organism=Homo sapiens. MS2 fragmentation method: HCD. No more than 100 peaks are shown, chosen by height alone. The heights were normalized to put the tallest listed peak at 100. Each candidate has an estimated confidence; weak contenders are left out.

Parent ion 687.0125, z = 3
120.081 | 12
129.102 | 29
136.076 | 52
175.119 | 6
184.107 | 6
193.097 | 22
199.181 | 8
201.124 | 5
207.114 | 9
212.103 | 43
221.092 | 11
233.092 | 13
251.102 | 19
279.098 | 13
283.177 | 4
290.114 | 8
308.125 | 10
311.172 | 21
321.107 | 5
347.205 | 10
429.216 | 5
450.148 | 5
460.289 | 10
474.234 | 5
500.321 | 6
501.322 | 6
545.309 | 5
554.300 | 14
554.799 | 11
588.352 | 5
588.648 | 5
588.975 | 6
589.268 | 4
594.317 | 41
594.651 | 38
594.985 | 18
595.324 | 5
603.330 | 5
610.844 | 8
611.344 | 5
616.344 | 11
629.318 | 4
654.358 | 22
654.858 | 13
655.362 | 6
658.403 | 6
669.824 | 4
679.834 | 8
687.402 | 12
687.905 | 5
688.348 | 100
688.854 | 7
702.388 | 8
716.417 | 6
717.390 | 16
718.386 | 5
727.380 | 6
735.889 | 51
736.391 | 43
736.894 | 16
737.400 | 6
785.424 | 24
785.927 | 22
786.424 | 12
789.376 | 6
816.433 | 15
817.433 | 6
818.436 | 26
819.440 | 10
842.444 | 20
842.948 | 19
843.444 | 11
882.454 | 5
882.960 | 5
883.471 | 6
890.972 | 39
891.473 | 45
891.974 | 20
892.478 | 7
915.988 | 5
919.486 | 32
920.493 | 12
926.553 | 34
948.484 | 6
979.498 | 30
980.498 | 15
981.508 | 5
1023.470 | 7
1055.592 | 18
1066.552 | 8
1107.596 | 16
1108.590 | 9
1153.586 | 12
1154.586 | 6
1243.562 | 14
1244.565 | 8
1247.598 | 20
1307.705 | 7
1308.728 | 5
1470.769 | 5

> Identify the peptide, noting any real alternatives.
  YDPNVYSIKYNNQLATR [99%]

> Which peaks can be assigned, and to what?
m/z 136.076: imm(Y)
m/z 175.119: y1
m/z 251.102: a2
m/z 279.098: b2
m/z 311.172: int(PNV)
m/z 347.205: y3
m/z 460.289: y4
m/z 474.234: int(PNVY)
m/z 554.300: y9 2+
m/z 554.799: y9 2+ iso1
m/z 588.352: y5
m/z 589.268: b5
m/z 594.317: y15 3+
m/z 594.651: y15 3+ iso1
m/z 594.985: y15 3+ iso2
m/z 595.324: y15 3+ iso3
m/z 610.844: y10 2+
m/z 611.344: y10 2+ iso1
m/z 654.358: y11 2+
m/z 654.858: y11 2+ iso1
m/z 655.362: y11 2+ iso2
m/z 702.388: y6
m/z 727.380: y12-NH3 2+
m/z 735.889: y12 2+
m/z 736.391: y12 2+ iso1
m/z 736.894: y12 2+ iso2
m/z 737.400: y12 2+ iso3
m/z 785.424: y13 2+
m/z 785.927: y13 2+ iso1
m/z 786.424: y13 2+ iso2
m/z 816.433: y7
m/z 817.433: y7 iso1
m/z 842.444: y14 2+
m/z 842.948: y14 2+ iso1
m/z 843.444: y14 2+ iso2
m/z 882.454: y15-NH3 2+
m/z 882.960: y15-NH3 2+ iso1
m/z 890.972: y15 2+
m/z 891.473: y15 2+ iso1
m/z 891.974: y15 2+ iso2
m/z 892.478: y15 2+ iso3
m/z 948.484: y16 2+
m/z 979.498: y8
m/z 980.498: y8 iso1
m/z 981.508: y8 iso2
m/z 1107.596: y9
m/z 1108.590: y9 iso1
m/z 1307.705: y11
m/z 1470.769: y12